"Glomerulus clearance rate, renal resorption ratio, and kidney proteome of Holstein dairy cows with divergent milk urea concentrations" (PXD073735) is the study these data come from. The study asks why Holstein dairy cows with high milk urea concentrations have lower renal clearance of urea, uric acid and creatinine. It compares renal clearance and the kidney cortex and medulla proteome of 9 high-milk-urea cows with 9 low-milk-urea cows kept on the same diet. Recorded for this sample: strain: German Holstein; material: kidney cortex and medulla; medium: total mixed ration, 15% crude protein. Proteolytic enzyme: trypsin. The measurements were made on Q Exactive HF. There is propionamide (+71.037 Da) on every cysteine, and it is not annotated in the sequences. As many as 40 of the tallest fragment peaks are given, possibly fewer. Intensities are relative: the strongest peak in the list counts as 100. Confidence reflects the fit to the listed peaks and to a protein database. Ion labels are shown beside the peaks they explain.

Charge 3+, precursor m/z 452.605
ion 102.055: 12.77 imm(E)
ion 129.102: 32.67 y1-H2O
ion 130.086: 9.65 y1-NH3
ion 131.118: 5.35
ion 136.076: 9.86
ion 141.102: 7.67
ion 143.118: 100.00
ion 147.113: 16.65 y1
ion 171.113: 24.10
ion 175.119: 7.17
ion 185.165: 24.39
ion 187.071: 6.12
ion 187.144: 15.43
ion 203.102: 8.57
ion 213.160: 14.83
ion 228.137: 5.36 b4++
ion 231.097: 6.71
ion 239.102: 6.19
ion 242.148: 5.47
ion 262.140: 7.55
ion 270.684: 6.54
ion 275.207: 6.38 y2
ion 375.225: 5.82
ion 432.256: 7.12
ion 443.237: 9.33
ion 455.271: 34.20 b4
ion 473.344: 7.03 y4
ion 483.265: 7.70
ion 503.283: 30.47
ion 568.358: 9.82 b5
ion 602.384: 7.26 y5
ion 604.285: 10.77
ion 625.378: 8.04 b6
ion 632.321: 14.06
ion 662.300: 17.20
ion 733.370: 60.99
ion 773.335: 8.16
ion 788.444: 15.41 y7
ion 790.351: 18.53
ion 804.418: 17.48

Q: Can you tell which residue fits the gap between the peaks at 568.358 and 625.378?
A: With a residue mass of 57.021, glycine (G) matches the gap of 57.020.

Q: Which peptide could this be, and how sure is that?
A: RLQGIGEEVVKK, 99%
Another precursor seems to contribute: GITEGALDK, charge 2, m/z 452.24; its peaks: 171.11 b2, 262.14 y2, 375.23 y3, 503.28 y5, 632.32 y6, 733.37 y7